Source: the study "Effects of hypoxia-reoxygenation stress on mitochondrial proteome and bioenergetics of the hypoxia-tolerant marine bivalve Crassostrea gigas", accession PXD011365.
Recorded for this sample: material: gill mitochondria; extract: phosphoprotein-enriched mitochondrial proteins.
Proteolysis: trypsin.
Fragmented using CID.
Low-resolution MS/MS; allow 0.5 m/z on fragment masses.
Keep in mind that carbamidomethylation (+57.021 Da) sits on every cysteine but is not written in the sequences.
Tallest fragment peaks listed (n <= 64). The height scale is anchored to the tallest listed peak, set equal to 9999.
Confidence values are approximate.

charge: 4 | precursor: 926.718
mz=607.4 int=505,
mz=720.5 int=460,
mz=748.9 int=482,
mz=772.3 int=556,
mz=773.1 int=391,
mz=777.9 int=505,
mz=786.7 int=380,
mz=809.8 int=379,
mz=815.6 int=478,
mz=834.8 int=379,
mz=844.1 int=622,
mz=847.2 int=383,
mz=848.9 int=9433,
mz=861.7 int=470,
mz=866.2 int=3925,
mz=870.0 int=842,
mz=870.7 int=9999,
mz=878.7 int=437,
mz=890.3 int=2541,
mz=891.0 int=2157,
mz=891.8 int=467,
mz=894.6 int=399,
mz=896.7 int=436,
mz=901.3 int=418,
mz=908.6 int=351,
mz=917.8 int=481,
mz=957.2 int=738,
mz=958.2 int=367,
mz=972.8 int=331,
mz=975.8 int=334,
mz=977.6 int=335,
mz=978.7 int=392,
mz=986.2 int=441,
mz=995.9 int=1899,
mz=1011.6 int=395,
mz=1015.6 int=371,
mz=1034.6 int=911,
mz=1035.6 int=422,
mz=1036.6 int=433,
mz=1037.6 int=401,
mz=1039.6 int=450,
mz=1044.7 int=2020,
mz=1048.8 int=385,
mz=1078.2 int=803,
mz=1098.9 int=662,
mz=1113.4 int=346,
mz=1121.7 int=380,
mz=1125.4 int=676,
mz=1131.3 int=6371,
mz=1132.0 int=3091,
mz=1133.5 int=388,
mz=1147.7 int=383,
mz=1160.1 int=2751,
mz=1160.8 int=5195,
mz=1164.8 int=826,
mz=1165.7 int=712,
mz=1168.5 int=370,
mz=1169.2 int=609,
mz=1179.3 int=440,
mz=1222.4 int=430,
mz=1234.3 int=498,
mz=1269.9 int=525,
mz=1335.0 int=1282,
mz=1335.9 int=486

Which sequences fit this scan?
LLSPYFDTVPQLDEDSKPDTSHAIGWALATFLR (secure, 99%)

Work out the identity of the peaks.
607.4: y5; 720.5: y6; 890.3: y24(3+); 891.0: b24(3+); 977.6: y8; 1034.6: y9; 1035.6: y9+i; 1036.6: b9; 1044.7: y28(3+); 1132.0: b20(2+); 1133.5: b10; 1147.7: y10; 1160.1: y31(3+); 1335.0: y24(2+)

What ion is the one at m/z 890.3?
The signal at m/z 890.3 corresponds to y24(3+), namely the last 24 residues (PQLDEDSKPDTSHAIGWALATFLR), charge 3+.